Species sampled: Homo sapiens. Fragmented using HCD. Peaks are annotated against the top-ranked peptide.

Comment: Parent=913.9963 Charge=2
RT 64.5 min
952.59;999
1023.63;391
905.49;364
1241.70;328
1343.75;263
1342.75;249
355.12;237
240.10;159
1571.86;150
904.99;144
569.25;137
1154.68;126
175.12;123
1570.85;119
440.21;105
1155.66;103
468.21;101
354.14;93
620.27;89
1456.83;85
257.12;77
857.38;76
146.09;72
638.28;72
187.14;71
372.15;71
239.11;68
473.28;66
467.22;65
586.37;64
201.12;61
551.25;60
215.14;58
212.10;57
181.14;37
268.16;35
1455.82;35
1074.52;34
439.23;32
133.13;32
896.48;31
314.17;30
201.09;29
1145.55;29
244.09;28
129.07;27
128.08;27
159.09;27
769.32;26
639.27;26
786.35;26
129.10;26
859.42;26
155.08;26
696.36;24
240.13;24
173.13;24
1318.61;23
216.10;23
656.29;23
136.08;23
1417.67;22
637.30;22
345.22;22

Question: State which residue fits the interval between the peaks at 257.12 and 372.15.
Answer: A residue mass of 115.03, that of aspartate (D), matches the observed gap of 115.03.

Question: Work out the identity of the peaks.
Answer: 175.12 y1 +R, 345.22 y3 +AV, 473.28 y4 +Q, 586.37 y5 +I, 952.59 y9, 1023.63 y10 +A, 1154.68 y11 +M, 1241.70 y12 +S, 1342.75 y13 +T, 1455.82 y14 +L, 1570.85 y15 +D, 257.12 b2 +QQ, 372.15 b3 +D, 239.11 b2-H2O, 240.10 b2-NH3, 354.14 b3-H2O, 355.12 b3-NH3, 467.22 b4-H2O, 468.21 b4-NH3, 569.25 b5-NH3, 656.29 b6-NH3, 786.35 b7-H2O, 857.38 b8-H2O, 904.99 precursor-H2O++, 905.49 precursor-NH3++, 155.08 PG internal, 187.14 LT-CO internal, 215.14 LT internal, 216.10 QD-CO internal, 244.09 QD internal, 268.16 PGL internal, 1343.75 y13 13C, 1571.86 y15 13C

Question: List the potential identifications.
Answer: QQDLTSMAPGLVIQAVR [very strong, 99%]

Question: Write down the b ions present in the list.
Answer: b2 and b3.